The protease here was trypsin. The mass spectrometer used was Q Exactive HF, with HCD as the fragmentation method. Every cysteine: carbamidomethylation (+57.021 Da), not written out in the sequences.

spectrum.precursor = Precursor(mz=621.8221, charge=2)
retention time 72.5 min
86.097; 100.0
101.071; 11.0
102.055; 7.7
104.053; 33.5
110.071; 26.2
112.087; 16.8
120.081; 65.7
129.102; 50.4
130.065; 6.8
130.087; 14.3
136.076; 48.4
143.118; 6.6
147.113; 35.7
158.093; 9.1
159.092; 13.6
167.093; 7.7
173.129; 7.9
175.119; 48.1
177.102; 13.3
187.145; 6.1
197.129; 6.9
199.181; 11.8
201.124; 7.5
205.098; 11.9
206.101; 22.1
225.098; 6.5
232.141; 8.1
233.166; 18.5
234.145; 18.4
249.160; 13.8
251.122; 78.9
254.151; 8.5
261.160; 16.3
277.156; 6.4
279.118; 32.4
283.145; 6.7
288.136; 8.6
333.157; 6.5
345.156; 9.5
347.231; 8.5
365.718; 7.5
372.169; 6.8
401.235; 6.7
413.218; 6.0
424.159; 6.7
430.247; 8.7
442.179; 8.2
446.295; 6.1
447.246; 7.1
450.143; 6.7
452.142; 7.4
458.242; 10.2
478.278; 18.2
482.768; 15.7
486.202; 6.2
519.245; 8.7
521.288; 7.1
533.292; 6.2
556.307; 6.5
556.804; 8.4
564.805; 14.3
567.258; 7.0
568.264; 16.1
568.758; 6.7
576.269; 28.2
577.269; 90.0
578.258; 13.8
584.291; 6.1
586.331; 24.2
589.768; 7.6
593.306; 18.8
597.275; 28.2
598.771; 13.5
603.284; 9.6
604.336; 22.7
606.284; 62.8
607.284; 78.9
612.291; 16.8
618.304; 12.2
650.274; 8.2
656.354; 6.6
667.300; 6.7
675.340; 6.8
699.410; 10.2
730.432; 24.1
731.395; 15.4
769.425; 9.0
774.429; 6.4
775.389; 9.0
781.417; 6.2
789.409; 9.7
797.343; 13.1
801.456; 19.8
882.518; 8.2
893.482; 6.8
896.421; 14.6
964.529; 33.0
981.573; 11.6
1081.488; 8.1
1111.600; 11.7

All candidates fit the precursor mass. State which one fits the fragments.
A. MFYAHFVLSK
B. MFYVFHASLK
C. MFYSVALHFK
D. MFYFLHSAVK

Answer: A, MFYAHFVLSK.

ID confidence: 0.99
Fragment assignments:
- 86.10: imm(L/I)
- 104.05: imm(M)
- 110.07: imm(H)
- 120.08: imm(F)
- 129.10: y1-H2O
- 130.09: y1-NH3
- 136.08: imm(Y)
- 147.11: y1
- 234.15: y2
- 251.12: a2
- 279.12: b2
- 347.23: y3
- 365.72: y6++
- 372.17: int YAH
- 401.24: y7++
- 442.18: b3
- 446.30: y4
- 482.77: y8++
- 556.31: y9++
- 556.80: y9++ isotope
- 650.27: b5
- 730.43: y6
- 797.34: b6
- 801.46: y7
- 896.42: b7
- 964.53: y8
- 1111.60: y9